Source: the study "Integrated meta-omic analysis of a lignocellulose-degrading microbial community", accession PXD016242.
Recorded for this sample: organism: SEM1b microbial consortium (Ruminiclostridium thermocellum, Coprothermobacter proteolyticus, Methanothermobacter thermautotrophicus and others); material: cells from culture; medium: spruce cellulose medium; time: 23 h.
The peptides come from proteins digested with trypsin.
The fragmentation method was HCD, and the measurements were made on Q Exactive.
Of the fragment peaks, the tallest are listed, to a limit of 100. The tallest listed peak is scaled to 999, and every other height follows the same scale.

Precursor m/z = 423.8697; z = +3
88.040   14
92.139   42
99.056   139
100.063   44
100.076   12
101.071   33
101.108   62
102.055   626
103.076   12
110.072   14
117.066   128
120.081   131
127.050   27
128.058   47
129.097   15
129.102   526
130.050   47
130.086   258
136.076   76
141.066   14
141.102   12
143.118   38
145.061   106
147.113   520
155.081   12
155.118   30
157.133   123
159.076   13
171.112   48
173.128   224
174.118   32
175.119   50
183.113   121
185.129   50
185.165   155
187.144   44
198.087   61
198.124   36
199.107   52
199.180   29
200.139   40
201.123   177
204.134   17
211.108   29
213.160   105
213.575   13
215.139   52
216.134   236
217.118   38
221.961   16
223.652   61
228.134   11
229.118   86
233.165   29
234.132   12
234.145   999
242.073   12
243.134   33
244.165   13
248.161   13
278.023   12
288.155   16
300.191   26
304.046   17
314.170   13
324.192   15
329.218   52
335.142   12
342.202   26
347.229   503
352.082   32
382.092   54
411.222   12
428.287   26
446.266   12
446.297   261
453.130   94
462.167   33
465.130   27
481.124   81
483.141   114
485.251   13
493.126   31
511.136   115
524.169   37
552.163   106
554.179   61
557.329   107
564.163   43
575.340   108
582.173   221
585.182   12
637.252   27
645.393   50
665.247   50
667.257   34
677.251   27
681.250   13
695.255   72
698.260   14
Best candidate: GSALEALEVLSK plus an iron(III) ion in place of three protons (+52.911 Da), site not determined, probability 0.90
Protein: Elongation factor Tu (tuf, B5Y989); Position in protein: 173-184; Measured neutral mass: 1268.587 Da
Assigned peaks: 101.108 = Imm-K, 102.055 = Imm-E, 117.066 = a2, 127.050 = b2-H2O, 129.102 = y1-H2O, 130.086 = y1-NH3, 141.066 = SA-H2O internal, 145.061 = b2, 147.113 = y1, 157.133 = AL-CO internal, 159.076 = SA internal, 173.128 = LS-CO internal, 174.118 = y3^2, 183.113 = LS-H2O internal, 185.129 = AL internal, 185.165 = VL-CO internal, 198.087 = b3-H2O, 201.123 = LS internal, 211.108 = EV-H2O internal, 213.160 = VL internal, 215.139 = y4-NH3^2, 216.134 = y2-H2O, 217.118 = y2-NH3, 223.652 = y4^2, 229.118 = EV internal, 234.145 = y2, 243.134 = LE internal, 300.191 = VLS internal, 314.170 = ALE internal, 324.192 = LEV-H2O internal, 329.218 = y3-H2O, 342.202 = LEV internal, 347.229 = y3, 428.287 = y4-H2O, 446.297 = y4, 483.141 = a5, 493.126 = b5-H2O, 511.136 = b5, 554.179 = a6, 557.329 = y5-H2O, 564.163 = b6-H2O, 575.340 = y5, 582.173 = b6, 667.257 = a7, 677.251 = b7-H2O, 695.255 = b7